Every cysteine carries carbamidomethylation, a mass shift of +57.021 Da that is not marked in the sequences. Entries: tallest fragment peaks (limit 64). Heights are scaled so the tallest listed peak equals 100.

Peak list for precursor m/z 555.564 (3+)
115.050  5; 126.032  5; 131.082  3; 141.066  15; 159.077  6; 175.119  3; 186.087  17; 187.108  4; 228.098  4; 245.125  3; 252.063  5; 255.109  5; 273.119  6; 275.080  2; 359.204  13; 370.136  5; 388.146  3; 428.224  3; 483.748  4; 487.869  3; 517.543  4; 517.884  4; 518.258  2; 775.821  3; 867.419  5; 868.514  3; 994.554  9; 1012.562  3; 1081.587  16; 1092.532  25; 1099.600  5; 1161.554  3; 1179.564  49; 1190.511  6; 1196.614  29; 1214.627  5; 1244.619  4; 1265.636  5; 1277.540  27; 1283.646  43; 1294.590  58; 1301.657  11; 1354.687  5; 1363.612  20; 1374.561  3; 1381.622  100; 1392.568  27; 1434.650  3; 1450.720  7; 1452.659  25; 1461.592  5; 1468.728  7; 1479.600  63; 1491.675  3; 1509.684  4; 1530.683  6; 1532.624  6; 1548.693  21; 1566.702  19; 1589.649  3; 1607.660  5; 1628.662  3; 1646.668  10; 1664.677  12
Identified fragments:
* 175.119 = y1 +R
* 359.204 = y3 +PS
* 867.419 = y7
* 483.748 = y8++ +V
* 1190.511 = y10 +GS[+79.9663]
* 1277.540 = y11 +S
* 1392.568 = y12 +D
* 1479.600 = y13 +S
* 775.821 = y14++ +A
* 1607.660 = y15 +G
* 115.050 = b2 +GG
* 186.087 = b3 +A
* 273.119 = b4 +S
* 388.146 = b5 +D
* 245.125 = y2-NH3
* 428.224 = y4-H3PO4
* 868.514 = y8-H3PO4
* 518.258 = y9-H3PO4++
* 1092.532 = y10-H3PO4
* 1179.564 = y11-H3PO4
* 1294.590 = y12-H3PO4
* 1374.561 = y12-H2O
* 1381.622 = y13-H3PO4
* 1461.592 = y13-H2O
* 1452.659 = y14-H3PO4
* 1532.624 = y14-H2O
* 1509.684 = y15-H3PO4
* 1589.649 = y15-H2O
* 255.109 = b4-H2O
* 370.136 = b5-H2O
* 1664.677 = parent
* 131.082 = int(AS-CO)
* 141.066 = int(AS-H2O)
* 159.077 = int(AS)
Rank 1: GGASDSGS[+79.9663]VGRKS[+79.9663]PSR [confident, 98%]
Modified residues: phosphorylation on S8 and phosphorylation on S13
Formula: C58H103N23O30P2
Intensity explained: 66%
Cleavages seen: 10 of 15
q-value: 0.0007
Residues the ladder does not order: G7-S8, G10-S13, P14-S15

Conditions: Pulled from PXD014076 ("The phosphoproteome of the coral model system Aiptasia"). The sample derives from Exaiptasia diaphana. Sample details: material: whole anemones; extract: TiO2 phosphopeptide enrichment after high pH fractionation. Proteins were cut into peptides with trypsin. Fragment m/z values are singly charged equivalents where a charge could be assigned, and as recorded otherwise.